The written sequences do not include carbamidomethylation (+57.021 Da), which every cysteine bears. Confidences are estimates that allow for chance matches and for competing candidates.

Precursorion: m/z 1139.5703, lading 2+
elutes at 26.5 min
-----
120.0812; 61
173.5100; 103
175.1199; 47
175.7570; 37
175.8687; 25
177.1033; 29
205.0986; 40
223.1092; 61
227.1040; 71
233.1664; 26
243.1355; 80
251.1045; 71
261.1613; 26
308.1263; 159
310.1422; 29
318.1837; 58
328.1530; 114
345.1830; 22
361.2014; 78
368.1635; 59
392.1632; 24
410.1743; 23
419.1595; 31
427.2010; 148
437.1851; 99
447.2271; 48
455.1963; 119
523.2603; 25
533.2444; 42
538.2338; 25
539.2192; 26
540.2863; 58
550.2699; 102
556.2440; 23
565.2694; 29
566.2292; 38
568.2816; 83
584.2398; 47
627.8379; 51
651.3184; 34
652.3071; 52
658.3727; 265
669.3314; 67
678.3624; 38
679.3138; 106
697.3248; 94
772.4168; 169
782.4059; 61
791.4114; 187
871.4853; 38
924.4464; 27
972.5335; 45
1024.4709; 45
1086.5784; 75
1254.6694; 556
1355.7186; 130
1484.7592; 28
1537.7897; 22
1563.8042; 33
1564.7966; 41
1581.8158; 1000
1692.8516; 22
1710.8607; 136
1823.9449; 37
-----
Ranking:
1. SYGFLEPETPANTVNPSLWR | confident, 99%
Modified residues: none
Explained intensity: 88%
Protein: Alkyl/aryl-sulfatase BDS1 (BDS1, Q08347)
Location: 71-90
Identified fragments: 120.0812 (imm(F)), 175.1199 (y1), 177.1033 (GF-28 internal), 205.0986 (GF internal), 223.1092 (a2), 227.1040 (EP internal), 233.1664 (FL-28 internal), 243.1355 (LE internal), 251.1045 (b2), 261.1613 (FL internal), 308.1263 (b3), 310.1422 (PET-18 internal), 318.1837 (GFL internal), 328.1530 (PET internal), 361.2014 (y2), 368.1635 (YGF internal), 427.2010 (a4), 437.1851 (b4-18), 447.2271 (GFLE internal), 455.1963 (b4), 540.2863 (a5), 550.2699 (b5-18), 568.2816 (b5), 627.8379 (y11^2), 658.3727 (y5), 669.3314 (a6), 678.3624 (y12^2), 679.3138 (b6-18), 697.3248 (b6), 772.4168 (y6), 782.4059 (y14-18^2), 791.4114 (y14^2), 871.4853 (y7), 972.5335 (y8), 1024.4709 (b9), 1086.5784 (y9), 1254.6694 (y11), 1355.7186 (y12), 1484.7592 (y13), 1563.8042 (y14-18), 1564.7966 (y14-17), 1581.8158 (y14), 1692.8516 (y15-18), 1710.8607 (y15), 1823.9449 (y16)

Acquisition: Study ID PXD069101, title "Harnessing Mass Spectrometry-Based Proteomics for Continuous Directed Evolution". The sample derives from Saccharomyces cerevisiae. Sample details: method: nano C18 LC, Orbitrap Fusion DDA, label-free. Digested with trypsin. Peptides were fragmented with HCD.